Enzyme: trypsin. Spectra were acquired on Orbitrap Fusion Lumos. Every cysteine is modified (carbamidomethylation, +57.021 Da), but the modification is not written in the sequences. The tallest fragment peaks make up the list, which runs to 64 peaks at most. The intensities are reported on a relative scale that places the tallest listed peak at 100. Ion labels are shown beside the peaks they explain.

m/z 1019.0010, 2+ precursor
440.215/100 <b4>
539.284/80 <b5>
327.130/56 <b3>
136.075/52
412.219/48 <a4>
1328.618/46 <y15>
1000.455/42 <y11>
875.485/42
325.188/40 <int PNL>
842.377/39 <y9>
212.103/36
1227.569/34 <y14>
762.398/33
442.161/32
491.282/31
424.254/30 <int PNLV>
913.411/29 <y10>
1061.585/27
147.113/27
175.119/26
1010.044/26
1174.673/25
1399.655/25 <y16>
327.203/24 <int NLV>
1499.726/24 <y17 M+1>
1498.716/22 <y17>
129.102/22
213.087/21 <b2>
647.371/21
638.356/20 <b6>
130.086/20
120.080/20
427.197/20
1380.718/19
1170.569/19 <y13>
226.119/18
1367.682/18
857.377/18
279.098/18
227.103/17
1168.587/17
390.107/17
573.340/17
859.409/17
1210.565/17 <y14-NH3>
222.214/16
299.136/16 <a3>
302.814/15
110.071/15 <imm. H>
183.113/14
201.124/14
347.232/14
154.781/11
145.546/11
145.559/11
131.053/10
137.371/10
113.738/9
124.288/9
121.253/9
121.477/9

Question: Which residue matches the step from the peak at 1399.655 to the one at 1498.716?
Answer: A difference of 99.061 is observed; it matches valine (V), residue mass 99.068.

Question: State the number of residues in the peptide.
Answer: The peptide is 22 residues long.

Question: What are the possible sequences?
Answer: DPNLVVATGGISAGTGSNAQAH
Confidence in the match: confident

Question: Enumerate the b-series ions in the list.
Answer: b2, b3, b4, b5 and b6.

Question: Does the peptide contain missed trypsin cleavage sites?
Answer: The peptide contains none.

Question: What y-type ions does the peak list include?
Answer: y9, y10, y11, y13, y14, y15, y16 and y17.